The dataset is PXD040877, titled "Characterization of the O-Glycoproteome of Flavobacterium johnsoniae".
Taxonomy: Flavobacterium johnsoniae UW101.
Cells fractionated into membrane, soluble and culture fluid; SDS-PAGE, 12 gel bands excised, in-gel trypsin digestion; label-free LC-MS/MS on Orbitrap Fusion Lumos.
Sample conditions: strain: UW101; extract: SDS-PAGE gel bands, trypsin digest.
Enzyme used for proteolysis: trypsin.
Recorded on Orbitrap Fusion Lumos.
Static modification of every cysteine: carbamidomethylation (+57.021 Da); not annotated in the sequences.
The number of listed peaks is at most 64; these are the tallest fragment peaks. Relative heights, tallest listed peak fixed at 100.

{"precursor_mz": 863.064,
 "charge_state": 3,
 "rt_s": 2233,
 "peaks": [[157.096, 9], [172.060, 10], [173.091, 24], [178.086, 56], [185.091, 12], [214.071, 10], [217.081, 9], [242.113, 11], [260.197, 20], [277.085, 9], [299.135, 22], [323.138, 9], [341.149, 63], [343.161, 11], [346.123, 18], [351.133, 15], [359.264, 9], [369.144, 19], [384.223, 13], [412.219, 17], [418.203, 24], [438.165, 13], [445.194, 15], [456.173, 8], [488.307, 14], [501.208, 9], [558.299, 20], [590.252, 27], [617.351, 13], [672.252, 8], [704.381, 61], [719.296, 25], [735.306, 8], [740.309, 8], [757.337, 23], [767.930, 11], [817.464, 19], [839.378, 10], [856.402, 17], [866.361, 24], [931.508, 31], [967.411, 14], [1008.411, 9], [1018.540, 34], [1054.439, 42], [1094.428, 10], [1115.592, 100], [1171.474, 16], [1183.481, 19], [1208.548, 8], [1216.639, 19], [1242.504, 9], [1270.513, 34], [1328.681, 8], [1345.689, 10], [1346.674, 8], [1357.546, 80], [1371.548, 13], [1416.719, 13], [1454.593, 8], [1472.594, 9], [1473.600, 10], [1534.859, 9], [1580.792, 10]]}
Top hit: ATSTM(+15.99)EFSHYAETPSNISEEVIK
Reliability: very strong
Theoretical neutral mass: 2586.1796 Da
Bonds covered: 14 of 22
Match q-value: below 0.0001
Precursor neutral mass: 2586.170 Da
Residues whose order the peaks leave open: A1-T2, S3-H9, I22-K23
Fragment matches: 1115.592 (y10) | 704.381 (y6) | 1018.540 (y9) | 931.508 (y8) | 173.091 (b2) | 299.135 (int. PSN) | 558.299 (y10^2+) | 260.197 (y2) | 1216.639 (y11) | 817.464 (y7) | 346.123 (int. SEE) | 412.219 (int. PSNI) | 1171.474 (b10) | 445.194 (int. SEEV) | 488.307 (y4) | 617.351 (y5) | 1371.548 (b12) | 1416.719 (y13) | 242.113 (b3-H2O) | 343.161 (b4-H2O) | 1473.600 (b13 isotope) | 1345.689 (y12) | 1472.594 (b13) | 1008.411 (b9) | 359.264 (y3) | 1242.504 (b11) | 501.208 (int. EFSH) | 1454.593 (b13-H2O)